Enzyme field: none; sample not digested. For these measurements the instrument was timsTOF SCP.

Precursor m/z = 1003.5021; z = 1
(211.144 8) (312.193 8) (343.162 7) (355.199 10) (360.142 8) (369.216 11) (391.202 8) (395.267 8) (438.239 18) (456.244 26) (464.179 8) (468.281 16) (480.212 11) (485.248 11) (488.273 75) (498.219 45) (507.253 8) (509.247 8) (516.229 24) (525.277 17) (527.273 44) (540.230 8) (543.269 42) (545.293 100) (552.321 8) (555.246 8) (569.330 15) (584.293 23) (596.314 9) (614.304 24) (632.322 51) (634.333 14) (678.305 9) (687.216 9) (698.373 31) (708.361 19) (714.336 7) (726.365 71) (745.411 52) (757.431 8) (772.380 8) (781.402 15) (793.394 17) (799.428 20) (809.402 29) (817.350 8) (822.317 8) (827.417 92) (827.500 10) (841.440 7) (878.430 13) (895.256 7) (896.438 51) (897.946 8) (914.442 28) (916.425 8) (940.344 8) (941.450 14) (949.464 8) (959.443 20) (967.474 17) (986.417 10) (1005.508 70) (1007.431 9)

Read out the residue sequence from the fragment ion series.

The 1+ precursor ion, m/z 1003.5021, has neutral mass 1002.495 Da.

y series, C-terminal residue first, counted from water plus a proton (19.018):
y ion 488.273: +469.255 = an open gap
y ion 545.293: +57.020 = G
y ion 632.322: +87.029 = S
y ion 745.411: +113.089 = L/I
Beyond the last y ion, up to the whole peptide (MH+): 258.09 = a gap consistent with E + E

b fragments, read from the N-terminus, starting with one proton (1.007):
b ion 516.229: +515.222 = an open gap
b ion 726.365: +210.136 = a gap consistent with L/I + P
b ion 827.417: +101.052 = T
b ion 914.442: +87.025 = S
Last b ion to MH+ minus water: 71.05 = A

So far the sequence reads <gap 258.09>LSG<gap 210.136>TSA, with masses in place of the unread parts. L = Leu or Ile.

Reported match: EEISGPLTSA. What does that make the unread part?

Gap 258.09 -> EE (258.085)
Gap 210.136 -> PL (210.137)
The whole peptide comes to 1002.487 Da, against 1002.495 measured.

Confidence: confident, 99%
Assignments: 211.144 -> int PL, 312.193 -> int PLT, 355.199 -> int ISGP, 369.216 -> int GPLT, 488.273 -> y5, 498.219 -> b5-H2O, 516.229 -> b5, 527.273 -> y6-H2O, 545.293 -> y6, 614.304 -> y7-H2O, 632.322 -> y7, 698.373 -> a7, 708.361 -> b7-H2O, 726.365 -> b7, 745.411 -> y8, 799.428 -> a8, 809.402 -> b8-H2O, 827.417 -> b8, 896.438 -> b9-H2O, 914.442 -> b9